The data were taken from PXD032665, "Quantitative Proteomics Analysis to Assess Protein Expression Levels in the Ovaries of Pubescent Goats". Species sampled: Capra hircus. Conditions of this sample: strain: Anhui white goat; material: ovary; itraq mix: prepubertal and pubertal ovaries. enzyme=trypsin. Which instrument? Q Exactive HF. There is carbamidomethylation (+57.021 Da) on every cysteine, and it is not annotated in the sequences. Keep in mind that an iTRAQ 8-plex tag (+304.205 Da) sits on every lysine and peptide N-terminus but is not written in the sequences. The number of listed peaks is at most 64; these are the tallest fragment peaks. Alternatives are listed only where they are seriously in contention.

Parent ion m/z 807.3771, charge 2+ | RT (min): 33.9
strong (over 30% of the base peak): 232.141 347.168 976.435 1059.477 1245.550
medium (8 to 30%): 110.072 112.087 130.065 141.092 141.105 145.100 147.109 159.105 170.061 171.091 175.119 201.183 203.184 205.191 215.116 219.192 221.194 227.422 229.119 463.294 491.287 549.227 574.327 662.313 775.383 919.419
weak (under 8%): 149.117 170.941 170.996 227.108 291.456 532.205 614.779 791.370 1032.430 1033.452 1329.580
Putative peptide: WM(ox)GGAELSDDGR
ID confidence: firm
PTMs: oxidation on M2
Elemental formula: C60[13C]7H104N19[15N]O24S
Calculated mass: 1612.7458 Da
Precursor error: -3.8 ppm
Matched intensity: 51%
Cleavages seen: 8 of 11
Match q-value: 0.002
Observed mass: 1612.740 Da
Identified fragments:
imm R-NH3 112.087
y1 175.119
y2-NH3 215.116
y2 232.141
y3 347.168
a1 463.294
b1 491.287
y5-NH3 532.205
y5 549.227
b2-CH4SO 574.327
y6 662.313
prec-CH4SO 2+ 775.383
y9 919.419
y10 976.435
y11-CH4SO 1059.477